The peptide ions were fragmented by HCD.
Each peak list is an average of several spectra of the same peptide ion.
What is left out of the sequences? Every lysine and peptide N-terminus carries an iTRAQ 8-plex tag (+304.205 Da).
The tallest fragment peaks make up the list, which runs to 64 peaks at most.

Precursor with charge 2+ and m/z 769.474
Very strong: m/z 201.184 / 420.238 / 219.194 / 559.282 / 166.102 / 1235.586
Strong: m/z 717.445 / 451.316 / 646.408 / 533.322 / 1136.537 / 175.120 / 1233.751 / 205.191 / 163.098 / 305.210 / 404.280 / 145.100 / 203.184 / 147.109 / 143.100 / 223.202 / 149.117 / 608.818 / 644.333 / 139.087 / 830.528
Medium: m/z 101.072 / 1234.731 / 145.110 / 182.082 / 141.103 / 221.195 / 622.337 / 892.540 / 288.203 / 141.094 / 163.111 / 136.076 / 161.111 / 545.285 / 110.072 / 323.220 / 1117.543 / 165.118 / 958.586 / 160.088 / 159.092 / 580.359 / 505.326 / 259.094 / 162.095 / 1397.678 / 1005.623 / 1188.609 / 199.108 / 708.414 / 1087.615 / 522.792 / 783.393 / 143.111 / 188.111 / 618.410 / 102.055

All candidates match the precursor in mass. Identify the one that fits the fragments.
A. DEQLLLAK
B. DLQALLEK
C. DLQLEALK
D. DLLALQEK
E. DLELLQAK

Answer: D
Totals of matched b and y ions: 3 for A, 7 for B, 5 for C, 11 for D and 5 for E.

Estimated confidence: 0.99
Fragment assignments:
* 420.238 = b1
* 717.445 = b4
* 451.316 = y1
* 646.408 = b3
* 533.322 = b2
* 305.210 = cleaved tag
* 830.528 = b5
* 101.072 = imm Q
* 892.540 = y5
* 958.586 = b6
* 580.359 = y2
* 505.326 = a2
* 1005.623 = y6
* 708.414 = y3
* 618.410 = a3
* 102.055 = imm E